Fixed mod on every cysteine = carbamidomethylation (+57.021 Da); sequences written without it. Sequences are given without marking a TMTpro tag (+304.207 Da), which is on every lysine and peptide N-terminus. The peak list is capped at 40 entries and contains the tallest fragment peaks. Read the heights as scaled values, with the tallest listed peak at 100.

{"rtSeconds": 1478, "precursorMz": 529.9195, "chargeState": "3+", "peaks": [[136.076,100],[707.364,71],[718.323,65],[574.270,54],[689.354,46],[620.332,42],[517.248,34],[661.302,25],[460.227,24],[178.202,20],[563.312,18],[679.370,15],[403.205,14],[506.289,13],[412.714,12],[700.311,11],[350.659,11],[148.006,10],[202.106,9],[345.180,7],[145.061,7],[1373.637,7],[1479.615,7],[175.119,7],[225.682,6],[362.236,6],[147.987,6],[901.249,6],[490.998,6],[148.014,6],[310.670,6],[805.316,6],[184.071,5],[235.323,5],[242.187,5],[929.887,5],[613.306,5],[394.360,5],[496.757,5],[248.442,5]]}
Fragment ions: 175.119 y1 +R; 403.205 y5; 202.106 y5++; 460.227 y6 +G; 517.248 y7 +G; 574.270 y8 +G; 661.302 y9 +S; 718.323 y10 +G; 362.236 b1 +G; 506.289 b3 +SG; 563.312 b4 +G; 620.332 b5 +G; 707.364 b6 +S; 700.311 y10-H2O; 350.659 y10-H2O++; 689.354 b6-H2O; 679.370 a6; 145.061 int. SG; 136.076 Imm-Y
Match: GSGGGSYGSGGGGGGGR
Estimated probability: 0.99
Calculated monoisotopic mass: 1586.7358 Da; Mass error: +0.5 ppm; Explained intensity: 80%; Taxon: Homo sapiens; Neutral mass: 1586.737 Da; Specificity: one end was not made by the enzyme; Residues the ladder does not order: S2-G3

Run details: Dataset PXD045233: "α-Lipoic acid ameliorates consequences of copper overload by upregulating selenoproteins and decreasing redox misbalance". Organism(s): Mus musculus. Sample details: strain: 3T3-L1; material: preadipocytes; method: TMTpro labelling, no fractionation. Protease used: trypsin. Peptide fragmentation: HCD.